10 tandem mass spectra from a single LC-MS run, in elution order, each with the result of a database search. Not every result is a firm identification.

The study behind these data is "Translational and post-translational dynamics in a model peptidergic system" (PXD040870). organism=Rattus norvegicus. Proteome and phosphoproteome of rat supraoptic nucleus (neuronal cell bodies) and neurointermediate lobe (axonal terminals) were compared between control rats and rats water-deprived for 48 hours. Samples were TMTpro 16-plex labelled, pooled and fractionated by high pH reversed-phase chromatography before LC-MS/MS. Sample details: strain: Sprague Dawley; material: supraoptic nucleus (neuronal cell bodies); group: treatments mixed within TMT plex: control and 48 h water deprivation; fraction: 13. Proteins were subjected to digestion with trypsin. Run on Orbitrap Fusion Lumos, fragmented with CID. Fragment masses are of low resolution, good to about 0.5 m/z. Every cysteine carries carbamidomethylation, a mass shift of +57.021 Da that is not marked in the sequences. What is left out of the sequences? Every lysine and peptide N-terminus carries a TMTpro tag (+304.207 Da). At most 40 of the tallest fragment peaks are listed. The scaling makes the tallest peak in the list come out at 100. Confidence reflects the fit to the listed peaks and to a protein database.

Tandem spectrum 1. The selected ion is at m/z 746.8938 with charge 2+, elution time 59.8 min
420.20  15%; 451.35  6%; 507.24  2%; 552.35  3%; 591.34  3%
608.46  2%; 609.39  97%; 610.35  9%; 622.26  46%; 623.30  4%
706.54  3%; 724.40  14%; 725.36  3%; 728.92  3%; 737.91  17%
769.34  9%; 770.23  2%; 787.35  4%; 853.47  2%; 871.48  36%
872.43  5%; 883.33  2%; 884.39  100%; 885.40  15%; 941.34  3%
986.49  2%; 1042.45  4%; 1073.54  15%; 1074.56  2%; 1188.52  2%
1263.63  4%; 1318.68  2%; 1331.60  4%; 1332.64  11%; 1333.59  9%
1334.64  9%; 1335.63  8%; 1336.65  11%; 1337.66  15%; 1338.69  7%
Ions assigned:
y1 451.35
y2 552.35
y3 609.39
y4 724.40
y5 871.48
y6 986.49
y7 1073.54
b1 420.20
b2 507.24
b3 622.26
b4 769.34
b5 884.39
b6 941.34
b7 1042.45
y3-H2O 591.34
y4-H2O 706.54
y5-H2O 853.47
prec-H2O 2+ 737.91
y3 isotope 610.35
b3 isotope 623.30
y4 isotope 725.36
b4 isotope 770.23
y5 isotope 872.43
b5 isotope 885.40
y7 isotope 1074.56
Top hit: DSDFN[Deamidated]GTK
Match probability: 0.99
Molecular formula: C52[13C]14H103N11[15N]4O23
Calculated mass: 1491.7702 Da
Precursor error: +1.9 ppm
Backbone bonds with an ion: 7 of 7
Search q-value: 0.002
Protein match: Myosin-11 (Fragments) (Myh11, Q63862)

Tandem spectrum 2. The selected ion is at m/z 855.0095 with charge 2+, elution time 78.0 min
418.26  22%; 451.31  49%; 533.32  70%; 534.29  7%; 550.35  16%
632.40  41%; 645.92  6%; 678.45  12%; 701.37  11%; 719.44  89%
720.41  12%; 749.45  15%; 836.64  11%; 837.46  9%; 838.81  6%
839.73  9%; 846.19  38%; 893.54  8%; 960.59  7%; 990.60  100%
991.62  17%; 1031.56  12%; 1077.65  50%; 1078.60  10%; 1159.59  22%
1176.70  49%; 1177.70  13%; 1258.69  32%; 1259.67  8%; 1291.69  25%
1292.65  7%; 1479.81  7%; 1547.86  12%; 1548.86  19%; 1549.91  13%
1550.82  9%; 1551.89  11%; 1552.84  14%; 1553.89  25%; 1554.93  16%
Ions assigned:
y1 451.31
y2 550.35
y3 678.45
y4 749.45
y5 836.64
y6 893.54
y7 990.60
y8 1077.65
y9 1176.70
y10 1291.69
b1 418.26
b2 533.32
b3 632.40
b4 719.44
b7 960.59
b8 1031.56
b9 1159.59
b10 1258.69
b4-H2O 701.37
prec-H2O 2+ 846.19
b2 isotope 534.29
b4 isotope 720.41
y7 isotope 991.62
y8 isotope 1078.60
y9 isotope 1177.70
b10 isotope 1259.67
y10 isotope 1292.65
Top hit: IDVSPGSAQVK
Match probability: 0.99
Molecular formula: C63[13C]14H131N15[15N]4O23
Calculated mass: 1708.0016 Da
Precursor error: +1.6 ppm
Backbone bonds with an ion: 10 of 10
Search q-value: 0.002

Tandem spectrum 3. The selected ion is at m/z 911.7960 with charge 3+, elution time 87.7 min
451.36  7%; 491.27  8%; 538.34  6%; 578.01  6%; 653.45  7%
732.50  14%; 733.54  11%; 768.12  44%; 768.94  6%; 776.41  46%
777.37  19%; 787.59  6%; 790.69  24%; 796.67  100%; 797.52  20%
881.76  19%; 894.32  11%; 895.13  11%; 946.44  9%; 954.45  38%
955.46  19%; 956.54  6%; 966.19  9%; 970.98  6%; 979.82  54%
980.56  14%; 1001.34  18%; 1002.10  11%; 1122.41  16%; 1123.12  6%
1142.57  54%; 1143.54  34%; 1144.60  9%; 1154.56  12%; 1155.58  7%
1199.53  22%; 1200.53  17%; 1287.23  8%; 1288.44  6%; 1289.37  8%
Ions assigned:
y1 451.36
y2 538.34
y3 653.45
y6 954.45
y8 1154.56
y8 2+ 578.01
y12 2+ 768.12
y13 2+ 796.67
y15 2+ 894.32
y17 2+ 979.82
y20 2+ 1122.41
b2 491.27
b5 776.41
b7 946.44
b9 1142.57
b10 1199.53
b14 2+ 790.69
y13-H2O 2+ 787.59
b5 isotope 777.37
y6 isotope 955.46
b9 isotope 1143.54
y8 isotope 1155.58
b10 isotope 1200.53
Top hit: GEP[Oxidation]GDP[Oxidation]GPVGPP[Oxidation]GLSIGDEDSK
Match probability: 0.35
Other candidates: something else - 0.65

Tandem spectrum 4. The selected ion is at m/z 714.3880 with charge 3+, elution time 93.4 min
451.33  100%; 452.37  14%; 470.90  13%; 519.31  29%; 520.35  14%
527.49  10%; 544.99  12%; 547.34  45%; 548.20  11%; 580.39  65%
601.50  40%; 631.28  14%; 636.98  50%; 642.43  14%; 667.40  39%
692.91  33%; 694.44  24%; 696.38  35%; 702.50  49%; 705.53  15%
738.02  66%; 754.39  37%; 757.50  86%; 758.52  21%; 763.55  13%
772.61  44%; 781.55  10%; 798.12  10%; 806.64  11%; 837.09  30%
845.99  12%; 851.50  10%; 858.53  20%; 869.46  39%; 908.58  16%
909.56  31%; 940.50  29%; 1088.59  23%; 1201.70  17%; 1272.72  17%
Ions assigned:
y1 451.33
y2 580.39
y3 667.40
y4 754.39
y5 869.46
y6 940.50
y6 2+ 470.90
y7 2+ 527.49
y9 2+ 642.43
y10 2+ 692.91
y12 2+ 798.12
b2 547.34
b4 757.50
b5 858.53
b7 1088.59
b7 2+ 544.99
b8 1201.70
b8 2+ 601.50
b9 1272.72
b9 2+ 636.98
b10 2+ 694.44
b11 2+ 738.02
b12 2+ 781.55
y5-H2O 851.50
b12-H2O 2+ 772.61
b13-H2O 2+ 837.09
a2 519.31
y1 isotope 452.37
b2 isotope 548.20
b4 isotope 758.52
Top hit: ELPITN[Deamidated]DIADSSEK
Match probability: 0.95
Molecular formula: C80[13C]14H155N17[15N]4O34
Calculated mass: 2140.1396 Da
Precursor error: +1.2 ppm
Backbone bonds with an ion: 10 of 13
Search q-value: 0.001

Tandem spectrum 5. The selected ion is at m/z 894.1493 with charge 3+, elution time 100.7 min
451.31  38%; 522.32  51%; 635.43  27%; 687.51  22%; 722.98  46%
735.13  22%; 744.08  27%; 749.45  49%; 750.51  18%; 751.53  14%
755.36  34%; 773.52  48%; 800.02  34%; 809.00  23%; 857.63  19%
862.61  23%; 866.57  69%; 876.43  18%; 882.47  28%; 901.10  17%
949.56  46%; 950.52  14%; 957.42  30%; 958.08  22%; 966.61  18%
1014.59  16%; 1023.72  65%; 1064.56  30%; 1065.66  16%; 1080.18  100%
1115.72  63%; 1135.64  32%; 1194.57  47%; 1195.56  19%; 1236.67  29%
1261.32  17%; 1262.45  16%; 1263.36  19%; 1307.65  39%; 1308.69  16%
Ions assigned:
y1 451.31
y2 522.32
y3 635.43
y4 749.45
y5 862.61
y6 949.56
y7 1064.56
y8 1135.64
y9 1236.67
y10 2+ 687.51
y11 2+ 744.08
b4 755.36
b8 1194.57
b9 1307.65
b10 2+ 722.98
b11 2+ 773.52
b12 2+ 809.00
b13 2+ 866.57
b15 2+ 966.61
b16 2+ 1023.72
b17 2+ 1080.18
b18 2+ 1115.72
y11-H2O 2+ 735.13
b12-H2O 2+ 800.02
b13-H2O 2+ 857.63
b14-H2O 2+ 901.10
b15-H2O 2+ 957.42
y4 isotope 750.51
y6 isotope 950.52
y7 isotope 1065.66
b8 isotope 1195.56
b9 isotope 1308.69
Top hit: SMMTPINDLHTADSLNLAK
Match probability: 0.99
Molecular formula: C103[13C]14H196N26[15N]4O36S2
Calculated mass: 2679.4221 Da
Precursor error: +1.5 ppm
Backbone bonds with an ion: 12 of 18
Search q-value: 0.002
Protein match: Beta-adducin (Add2, Q05764)

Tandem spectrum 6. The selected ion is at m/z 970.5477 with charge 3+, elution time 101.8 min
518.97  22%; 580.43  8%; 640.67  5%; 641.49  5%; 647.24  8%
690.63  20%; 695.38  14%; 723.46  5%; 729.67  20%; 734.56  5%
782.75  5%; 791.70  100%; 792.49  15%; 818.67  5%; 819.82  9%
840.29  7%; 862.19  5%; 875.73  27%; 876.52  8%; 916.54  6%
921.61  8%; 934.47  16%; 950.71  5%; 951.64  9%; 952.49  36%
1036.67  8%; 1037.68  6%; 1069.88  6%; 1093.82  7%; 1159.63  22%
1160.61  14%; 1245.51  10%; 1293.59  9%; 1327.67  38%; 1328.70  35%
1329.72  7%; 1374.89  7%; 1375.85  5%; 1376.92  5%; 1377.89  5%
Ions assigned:
y12 1159.63
y12 2+ 580.43
y14 1327.67
b3 1036.67
b3 2+ 518.97
b6 2+ 690.63
b8 2+ 791.70
b9 2+ 840.29
b10 2+ 875.73
b3 isotope 1037.68
y12 isotope 1160.61
y14 isotope 1328.70
Top hit: KLWPFVSDPAPVSSSQAAVSAR picked at isotope +1
Match probability: 0.90
Molecular formula: C120[13C]14H212N30[15N]4O37
Calculated mass: 2907.6104 Da
Backbone bonds with an ion: 5 of 21
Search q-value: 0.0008
Protein match: Syntaxin binding protein 2 (Stxbp2, A0A8I5ZT02)

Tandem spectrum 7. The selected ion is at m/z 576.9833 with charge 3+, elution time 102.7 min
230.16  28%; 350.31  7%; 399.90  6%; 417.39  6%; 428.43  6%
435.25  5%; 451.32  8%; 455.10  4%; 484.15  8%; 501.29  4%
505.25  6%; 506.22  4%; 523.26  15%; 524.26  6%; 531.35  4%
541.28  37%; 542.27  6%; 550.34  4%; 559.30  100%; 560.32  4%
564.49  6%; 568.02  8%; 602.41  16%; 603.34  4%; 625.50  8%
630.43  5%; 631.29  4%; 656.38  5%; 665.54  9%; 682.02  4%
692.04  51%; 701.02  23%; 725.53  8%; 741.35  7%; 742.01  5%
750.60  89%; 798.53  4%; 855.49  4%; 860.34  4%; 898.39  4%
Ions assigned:
y2 230.16
y5 501.29
y6 630.43
y8 860.34
b2 531.35
b3 602.41
b5 798.53
b8 2+ 550.34
b10 2+ 665.54
b11 2+ 701.02
b12 2+ 750.60
b8-H2O 2+ 541.28
b11-H2O 2+ 692.04
b7-H2O 2+ or y5-NH3 484.15
b3 isotope 603.34
Top hit: LIAPVADDETAVPN
Match probability: 0.90
Molecular formula: C70[13C]7H126N16[15N]2O26
Calculated mass: 1727.9266 Da
Precursor error: +0.8 ppm
Backbone bonds with an ion: 9 of 13
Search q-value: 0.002
Protein match: L-lactate dehydrogenase B chain (Ldhb, P42123)

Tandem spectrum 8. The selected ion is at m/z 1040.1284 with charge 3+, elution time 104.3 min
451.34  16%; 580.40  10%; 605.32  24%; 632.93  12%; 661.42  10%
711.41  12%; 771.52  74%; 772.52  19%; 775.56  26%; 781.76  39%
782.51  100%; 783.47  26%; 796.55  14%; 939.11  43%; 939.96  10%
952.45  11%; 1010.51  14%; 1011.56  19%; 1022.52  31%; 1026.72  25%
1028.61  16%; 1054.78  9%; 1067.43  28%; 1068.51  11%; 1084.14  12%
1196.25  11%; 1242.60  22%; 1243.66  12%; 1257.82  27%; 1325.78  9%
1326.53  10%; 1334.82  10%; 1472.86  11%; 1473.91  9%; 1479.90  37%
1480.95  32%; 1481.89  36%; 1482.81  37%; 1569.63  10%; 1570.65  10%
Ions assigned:
y1 451.34
y2 580.40
y3 711.41
y4 782.51
y6 1011.56
y8 1242.60
y11 2+ 775.56
y15 2+ 1026.72
y16 2+ 1084.14
y19 2+ 1257.82
b3 605.32
b6 952.45
b7 1067.43
b9 1326.53
b11 1569.63
b14 2+ 939.11
b16 2+ 1054.78
b21 2+ 1334.82
b21-H2O 2+ 1325.78
y4 isotope 783.47
b7 isotope 1068.51
y8 isotope 1243.66
b11 isotope 1570.65
Top hit: NADMSEDMQQDAVDCATQAMEK with a sodium ion in place of a proton (+21.982 Da) (unlocalised)
Match probability: 0.90
Protein match: Dynein light chain 2, cytoplasmic (Dynll2, Q78P75)

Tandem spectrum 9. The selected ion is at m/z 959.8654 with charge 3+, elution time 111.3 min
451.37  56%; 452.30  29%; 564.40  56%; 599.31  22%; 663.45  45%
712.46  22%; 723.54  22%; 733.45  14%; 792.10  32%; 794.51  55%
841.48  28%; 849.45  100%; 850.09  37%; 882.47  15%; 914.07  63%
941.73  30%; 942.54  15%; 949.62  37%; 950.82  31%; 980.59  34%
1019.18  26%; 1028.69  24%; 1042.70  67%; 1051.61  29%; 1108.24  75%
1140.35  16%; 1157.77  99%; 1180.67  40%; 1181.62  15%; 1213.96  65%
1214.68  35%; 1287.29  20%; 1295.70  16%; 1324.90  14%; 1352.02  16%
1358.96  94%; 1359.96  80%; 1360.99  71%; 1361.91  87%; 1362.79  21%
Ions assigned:
y1 451.37
y2 564.40
y3 663.45
y4 794.51
y5 980.59
y6 1051.61
y7 1180.67
y8 1295.70
y12 2+ 1019.18
y14 2+ 1140.35
b2 599.31
b3 712.46
b4 841.48
b7 2+ 723.54
b8 2+ 792.10
b9 2+ 849.45
b10 2+ 914.07
b11 2+ 949.62
b12 2+ 1042.70
b13 2+ 1108.24
b14 2+ 1157.77
y15 2+ or b15 2+ 1213.96
y7 isotope 1181.62
Top hit: FFLEN[Deamidated]GKHDEAWMVLK
Match probability: 0.95
Molecular formula: C116[13C]21H208N24[15N]6O34S
Calculated mass: 2876.5717 Da
Precursor error: +0.9 ppm
Backbone bonds with an ion: 12 of 15
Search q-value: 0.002
Protein match: Synaptic vesicle glycoprotein 2A (Sv2a, Q02563)

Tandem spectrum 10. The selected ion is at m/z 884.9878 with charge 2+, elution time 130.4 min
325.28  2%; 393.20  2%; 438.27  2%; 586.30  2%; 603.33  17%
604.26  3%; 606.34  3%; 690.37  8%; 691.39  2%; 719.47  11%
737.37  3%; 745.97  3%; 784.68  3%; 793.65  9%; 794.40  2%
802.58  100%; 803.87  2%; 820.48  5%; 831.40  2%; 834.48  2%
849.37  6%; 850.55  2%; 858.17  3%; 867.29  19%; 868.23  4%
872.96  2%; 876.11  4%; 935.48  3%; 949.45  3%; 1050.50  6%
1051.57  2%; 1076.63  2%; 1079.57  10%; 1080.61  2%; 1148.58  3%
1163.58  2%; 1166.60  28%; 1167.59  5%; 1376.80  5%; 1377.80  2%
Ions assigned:
y3 393.20
y5 603.33
y6 690.37
y8 834.48
y9 949.45
y10 1050.50
y11 1163.58
b3 606.34
b4 719.47
b5 820.48
b6 935.48
b8 1079.57
b9 1166.60
b11 1376.80
y5-NH3 586.30
b5-H2O 802.58
b9-H2O 1148.58
prec-H2O 2+ 876.11
y5 isotope 604.26
b8 isotope 1080.61
b9 isotope 1167.59
Top hit: STLITDGSSPINLF
Match probability: 0.99
Molecular formula: C73[13C]7H130N16[15N]2O26
Calculated mass: 1767.9579 Da
Precursor error: +1.8 ppm
Backbone bonds with an ion: 7 of 13
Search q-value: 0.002
Protein match: Major vault protein (Mvp, Q62667)